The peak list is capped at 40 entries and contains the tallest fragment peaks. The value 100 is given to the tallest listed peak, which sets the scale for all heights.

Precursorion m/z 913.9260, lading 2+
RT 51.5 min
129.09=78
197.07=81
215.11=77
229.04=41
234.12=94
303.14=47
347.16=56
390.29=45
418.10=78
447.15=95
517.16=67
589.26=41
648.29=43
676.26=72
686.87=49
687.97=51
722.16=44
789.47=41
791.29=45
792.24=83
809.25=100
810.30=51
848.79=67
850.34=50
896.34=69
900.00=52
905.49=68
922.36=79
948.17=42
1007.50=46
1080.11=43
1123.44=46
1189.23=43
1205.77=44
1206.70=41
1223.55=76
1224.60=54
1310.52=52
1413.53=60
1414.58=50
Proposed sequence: LTAQCSTDNNMMVAISK
Est. probability: 0.99
Explained intensity: 43%
Cleavages seen: 10 of 16
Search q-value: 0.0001
Source protein: Zona pellucida sperm-binding protein 4 (zp4.L, Q05AT7)
Fragment ions: 447.15 y8^2 | 234.12 y2 | 197.07 b2-H2O | 418.10 y4 | 129.09 y1-H2O | 215.11 b2 | 1223.55 y11 | 517.16 b5 | 1413.53 y13 | 347.16 y3 | 1224.60 y11 M+1 | 1310.52 y12 | 1414.58 y13 M+1 | 1007.50 y9 | 648.29 y6

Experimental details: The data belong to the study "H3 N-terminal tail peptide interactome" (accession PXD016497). Taxonomy: Xenopus laevis. Sample conditions: material: egg extract; extract: biotinylated H3.3 N-terminal tail peptide pull-down, streptavidin beads. Protease used: trypsin. The spectra come from Orbitrap Fusion, and fragmentation was by HCD. Expect fragment mass errors of up to 0.5 m/z.